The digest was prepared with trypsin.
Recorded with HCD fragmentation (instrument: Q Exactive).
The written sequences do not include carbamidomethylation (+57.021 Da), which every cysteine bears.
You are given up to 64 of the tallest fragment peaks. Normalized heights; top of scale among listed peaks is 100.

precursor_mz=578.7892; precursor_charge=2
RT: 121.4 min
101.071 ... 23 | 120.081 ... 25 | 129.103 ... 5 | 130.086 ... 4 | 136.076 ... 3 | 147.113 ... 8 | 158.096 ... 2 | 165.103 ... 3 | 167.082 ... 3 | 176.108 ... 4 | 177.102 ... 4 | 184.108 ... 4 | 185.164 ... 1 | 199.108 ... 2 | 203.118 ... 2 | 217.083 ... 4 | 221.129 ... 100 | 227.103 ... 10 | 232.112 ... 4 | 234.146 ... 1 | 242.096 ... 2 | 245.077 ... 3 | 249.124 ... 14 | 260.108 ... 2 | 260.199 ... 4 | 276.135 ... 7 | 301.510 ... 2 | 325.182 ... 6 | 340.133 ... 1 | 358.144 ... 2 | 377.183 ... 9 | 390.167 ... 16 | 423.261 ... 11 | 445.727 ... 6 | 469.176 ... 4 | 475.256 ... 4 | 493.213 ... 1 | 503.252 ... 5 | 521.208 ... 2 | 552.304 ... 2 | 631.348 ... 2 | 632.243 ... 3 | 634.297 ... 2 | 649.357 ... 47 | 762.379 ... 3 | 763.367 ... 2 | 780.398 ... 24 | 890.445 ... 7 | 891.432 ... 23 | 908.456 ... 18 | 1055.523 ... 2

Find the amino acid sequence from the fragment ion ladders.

Precursor m/z 578.7892, charge 2+, neutral mass 1155.564 Da.

From a start of water plus a proton (19.018), the y ions read from the C-terminal end:
y1 147.113: +128.095 = K
y2 260.199: +113.086 = L/I
y3 423.261: +163.062 = Y
y4 552.304: +129.043 = E
y5 649.357: +97.053 = P
y6 780.398: +131.041 = M
y7 908.456: +128.058 = Q
y8 1055.523: +147.067 = F
The gap from the last y ion to the whole peptide (MH+) is 101.05, which corresponds to T

Reading from the N-terminal end, the b series starts at a proton (1.007):
b2 249.124: +248.117 = tentatively F + T, order unknown
b3 377.183: +128.059 = Q

The match is TFQMPEYLK (calculated mass 1155.563 Da). Telling L from I takes more than these masses.

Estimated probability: 99%
Peak annotations:
a2	221.129
y5	649.357
immonium F	120.081
y6	780.398
immonium Q	101.071
y7-NH3	891.432
y7	908.456
PEY internal	390.167
b2	249.124
y3	423.261
PE internal	227.103
b3	377.183
y1	147.113
y7-H2O	890.445
FQ internal	276.135
y5²⁺	325.182
y7-H2O²⁺	445.727
PEYL internal	503.252
y1-H2O	129.103
y1-NH3	130.086
y2	260.199
QM-CO internal	232.112
immonium Y	136.076
QM internal	260.108
PE-CO internal	199.108
y8	1055.523
MPEY internal	521.208
y4	552.304
MPE internal	358.144
y5-H2O	631.348
y6-NH3	763.367
MPE-H2O internal	340.133